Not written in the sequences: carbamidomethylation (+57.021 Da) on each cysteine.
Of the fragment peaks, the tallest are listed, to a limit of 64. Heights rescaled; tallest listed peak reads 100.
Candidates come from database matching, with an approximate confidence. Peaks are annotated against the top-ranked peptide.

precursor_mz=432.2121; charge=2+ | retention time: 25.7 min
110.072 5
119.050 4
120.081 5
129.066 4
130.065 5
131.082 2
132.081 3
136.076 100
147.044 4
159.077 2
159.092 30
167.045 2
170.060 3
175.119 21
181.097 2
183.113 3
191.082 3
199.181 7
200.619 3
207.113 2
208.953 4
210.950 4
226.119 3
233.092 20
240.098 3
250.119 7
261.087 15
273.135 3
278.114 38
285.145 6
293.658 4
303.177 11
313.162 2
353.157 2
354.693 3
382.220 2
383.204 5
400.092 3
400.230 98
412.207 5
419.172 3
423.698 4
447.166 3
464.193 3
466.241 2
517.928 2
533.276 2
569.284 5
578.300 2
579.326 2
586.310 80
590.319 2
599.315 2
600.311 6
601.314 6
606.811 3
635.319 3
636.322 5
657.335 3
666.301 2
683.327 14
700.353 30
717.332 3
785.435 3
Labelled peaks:
- 175.119: y1
- 303.177: y2
- 400.230: y3
- 586.310: y4
- 293.658: y4++
- 700.353: y5
- 278.114: b2
- 464.193: b3
- 382.220: y3-H2O
- 383.204: y3-NH3
- 569.284: y4-NH3
- 285.145: y4-NH3++
- 683.327: y5-NH3
- 261.087: b2-NH3
- 447.166: b3-NH3
- 250.119: a2
- 423.698: precursor-NH3++
- 226.119: PQ internal
- 136.076: imm. Y
- 159.092: imm. W
Suggested sequence: YNWPQR
Reliability: 0.99
Elemental formula: C40H54N12O10; Intensity explained: 75%; From protein: Exosome complex component 10 (EXOSC10, Q01780); Organism: Homo sapiens; Residues whose order the peaks leave open: none

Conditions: The sample was prepared from Homo sapiens. Sample conditions: strain: U2OS; material: cells; method: Q Exactive HF; fraction: F3. The sample was digested using trypsin. Fragment ions were generated by HCD.